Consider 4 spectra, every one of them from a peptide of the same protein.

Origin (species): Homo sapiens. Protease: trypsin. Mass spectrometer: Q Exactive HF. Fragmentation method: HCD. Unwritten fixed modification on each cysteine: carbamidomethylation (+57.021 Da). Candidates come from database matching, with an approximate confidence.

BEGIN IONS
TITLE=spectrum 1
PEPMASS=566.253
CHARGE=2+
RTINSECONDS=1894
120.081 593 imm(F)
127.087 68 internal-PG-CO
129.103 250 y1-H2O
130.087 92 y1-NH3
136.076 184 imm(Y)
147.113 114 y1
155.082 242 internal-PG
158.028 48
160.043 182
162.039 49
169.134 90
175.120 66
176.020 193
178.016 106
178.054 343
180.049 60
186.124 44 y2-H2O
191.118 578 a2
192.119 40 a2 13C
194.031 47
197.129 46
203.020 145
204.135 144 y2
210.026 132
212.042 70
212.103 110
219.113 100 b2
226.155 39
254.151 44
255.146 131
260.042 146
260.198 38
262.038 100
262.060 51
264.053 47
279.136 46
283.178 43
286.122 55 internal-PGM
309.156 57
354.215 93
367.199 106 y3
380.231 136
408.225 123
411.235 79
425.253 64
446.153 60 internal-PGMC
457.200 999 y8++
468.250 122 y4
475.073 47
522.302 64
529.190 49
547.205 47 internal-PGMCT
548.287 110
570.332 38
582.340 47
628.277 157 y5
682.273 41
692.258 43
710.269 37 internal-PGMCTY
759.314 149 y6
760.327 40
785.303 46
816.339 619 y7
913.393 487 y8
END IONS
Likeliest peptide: AFPGMCTYGK 99%

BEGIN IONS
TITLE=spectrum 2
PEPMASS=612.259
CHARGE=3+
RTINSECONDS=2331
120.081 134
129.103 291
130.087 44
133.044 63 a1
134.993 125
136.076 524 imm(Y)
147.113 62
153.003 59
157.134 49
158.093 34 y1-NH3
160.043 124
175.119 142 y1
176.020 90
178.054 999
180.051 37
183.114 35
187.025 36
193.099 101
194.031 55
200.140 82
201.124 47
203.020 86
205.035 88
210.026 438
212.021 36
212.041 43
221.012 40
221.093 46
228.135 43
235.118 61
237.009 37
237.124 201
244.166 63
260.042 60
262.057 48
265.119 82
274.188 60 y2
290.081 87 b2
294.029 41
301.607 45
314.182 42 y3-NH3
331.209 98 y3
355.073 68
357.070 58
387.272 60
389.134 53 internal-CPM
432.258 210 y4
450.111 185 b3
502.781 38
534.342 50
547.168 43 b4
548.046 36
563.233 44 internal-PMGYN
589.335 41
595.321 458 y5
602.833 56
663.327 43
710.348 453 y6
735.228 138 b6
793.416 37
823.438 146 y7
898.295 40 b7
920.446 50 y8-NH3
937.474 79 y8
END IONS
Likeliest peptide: CECPMGYNLDYTGVR 99%

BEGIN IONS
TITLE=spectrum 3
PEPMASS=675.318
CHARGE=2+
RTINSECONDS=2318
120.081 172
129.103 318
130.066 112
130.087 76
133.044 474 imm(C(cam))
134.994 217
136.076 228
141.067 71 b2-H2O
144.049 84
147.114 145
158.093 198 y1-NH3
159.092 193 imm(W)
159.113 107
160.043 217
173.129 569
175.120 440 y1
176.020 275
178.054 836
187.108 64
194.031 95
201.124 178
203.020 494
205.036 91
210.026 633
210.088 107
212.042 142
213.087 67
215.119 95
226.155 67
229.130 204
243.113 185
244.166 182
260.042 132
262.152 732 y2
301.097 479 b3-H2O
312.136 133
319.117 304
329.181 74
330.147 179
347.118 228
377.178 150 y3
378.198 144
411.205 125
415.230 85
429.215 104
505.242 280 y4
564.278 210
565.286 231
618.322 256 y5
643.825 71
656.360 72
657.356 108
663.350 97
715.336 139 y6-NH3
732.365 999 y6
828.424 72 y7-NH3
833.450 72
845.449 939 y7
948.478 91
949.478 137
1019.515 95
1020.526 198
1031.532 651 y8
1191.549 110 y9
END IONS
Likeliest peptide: GTCWLNIQDSR 99%

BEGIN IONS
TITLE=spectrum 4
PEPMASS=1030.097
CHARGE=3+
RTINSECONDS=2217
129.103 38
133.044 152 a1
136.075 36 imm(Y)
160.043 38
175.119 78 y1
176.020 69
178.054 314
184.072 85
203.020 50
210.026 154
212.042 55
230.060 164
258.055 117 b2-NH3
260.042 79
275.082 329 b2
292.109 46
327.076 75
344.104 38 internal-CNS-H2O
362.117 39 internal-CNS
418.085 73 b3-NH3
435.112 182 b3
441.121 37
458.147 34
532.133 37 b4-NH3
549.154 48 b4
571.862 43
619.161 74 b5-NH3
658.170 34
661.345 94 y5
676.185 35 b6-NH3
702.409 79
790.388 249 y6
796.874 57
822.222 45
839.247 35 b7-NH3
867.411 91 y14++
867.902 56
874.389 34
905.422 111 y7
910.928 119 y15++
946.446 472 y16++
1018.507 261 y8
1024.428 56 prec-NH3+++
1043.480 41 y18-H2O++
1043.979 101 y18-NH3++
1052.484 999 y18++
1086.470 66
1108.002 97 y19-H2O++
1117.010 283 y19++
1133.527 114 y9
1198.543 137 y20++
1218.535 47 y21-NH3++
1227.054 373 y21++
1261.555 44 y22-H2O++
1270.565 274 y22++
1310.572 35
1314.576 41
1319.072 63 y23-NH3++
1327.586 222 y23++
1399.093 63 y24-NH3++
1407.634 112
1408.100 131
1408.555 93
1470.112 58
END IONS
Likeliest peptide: CNCNSGYEPDASGRNCIDIDECLVNR 99%

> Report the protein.
Fibrillin-2 (FBN2, P35556).